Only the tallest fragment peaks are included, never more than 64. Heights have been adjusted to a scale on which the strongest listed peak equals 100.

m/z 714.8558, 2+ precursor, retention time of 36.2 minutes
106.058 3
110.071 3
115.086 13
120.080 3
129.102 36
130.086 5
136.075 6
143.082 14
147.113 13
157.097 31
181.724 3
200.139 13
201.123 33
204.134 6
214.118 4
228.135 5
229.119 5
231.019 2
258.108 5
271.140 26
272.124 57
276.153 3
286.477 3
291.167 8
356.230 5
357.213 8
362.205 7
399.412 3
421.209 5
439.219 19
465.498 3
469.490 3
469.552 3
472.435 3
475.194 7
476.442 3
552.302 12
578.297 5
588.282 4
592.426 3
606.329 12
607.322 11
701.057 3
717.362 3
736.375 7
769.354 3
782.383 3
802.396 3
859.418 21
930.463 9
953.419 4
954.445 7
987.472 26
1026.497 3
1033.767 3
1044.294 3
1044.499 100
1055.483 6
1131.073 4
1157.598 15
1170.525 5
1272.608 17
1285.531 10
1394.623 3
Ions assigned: 129.102 a2, 130.086 y1-NH3, 136.075 Imm-Y, 147.113 y1, 157.097 b2, 201.123 int N[+0.9840]I-CO, 228.135 int IGG, 229.119 int N[+0.9840]I, 272.124 b3, 276.153 y2, 421.209 y3-H2O, 439.219 y3, 552.302 y4, 802.396 y6, 859.418 y7, 930.463 y8, 987.472 y9, 1026.497 y10-H2O, 1044.499 y10, 1272.608 y12
ID: GVN[+0.9840]IGGAGSYIYEK
How sure: almost certain, 99%
Modifications: deamidation on N3 | Elemental formula: C64H97N15O22 | Calculated mass: 1427.6933 Da | Precursor mass error: +2.6 ppm | Backbone bonds with an ion: 11 of 13 | Source protein: Cysteine-rich protein 2 (CRIP2, P52943) | Position in protein: 66-79 | Taxon: Homo sapiens | Precursor neutral mass: 1427.697 Da | Order not shown by the fragments: G1-V2, S9-Y10

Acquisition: In terms of species, the sample is from Homo sapiens. The proteins were cleaved with trypsin. The spectra were recorded with HCD fragmentation.